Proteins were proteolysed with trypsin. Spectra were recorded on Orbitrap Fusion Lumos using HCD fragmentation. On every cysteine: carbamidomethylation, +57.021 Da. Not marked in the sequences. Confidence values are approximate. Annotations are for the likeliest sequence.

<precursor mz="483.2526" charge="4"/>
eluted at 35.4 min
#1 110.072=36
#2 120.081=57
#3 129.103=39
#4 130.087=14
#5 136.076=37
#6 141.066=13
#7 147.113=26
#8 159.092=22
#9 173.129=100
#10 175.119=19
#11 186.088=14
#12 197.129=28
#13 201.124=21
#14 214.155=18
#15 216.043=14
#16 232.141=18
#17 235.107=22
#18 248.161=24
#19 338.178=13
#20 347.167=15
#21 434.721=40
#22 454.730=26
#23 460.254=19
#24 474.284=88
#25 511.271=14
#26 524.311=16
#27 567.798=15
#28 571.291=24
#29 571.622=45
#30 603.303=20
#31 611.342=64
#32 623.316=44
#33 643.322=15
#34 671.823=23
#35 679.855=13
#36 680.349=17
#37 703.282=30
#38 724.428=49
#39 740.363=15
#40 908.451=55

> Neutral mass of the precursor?
Mass (neutral) 1928.981 Da, computed as (m/z − 1.00728) × 4.

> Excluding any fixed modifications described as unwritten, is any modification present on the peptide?
None.

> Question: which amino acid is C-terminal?
Arginine (R)

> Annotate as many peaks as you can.
110.072: immonium H; 136.076: immonium Y; 159.092: immonium W; 173.129: a2; 175.119: y1; 201.124: b2; 454.730: y7(2+); 511.271: y8(2+); 571.291: y9-NH3(2+); 603.303: y4; 623.316: y10(2+); 679.855: y11(2+); 740.363: y5; 908.451: y7

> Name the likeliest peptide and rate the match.
* TVQGWLSHLPAHYHQR (0.99)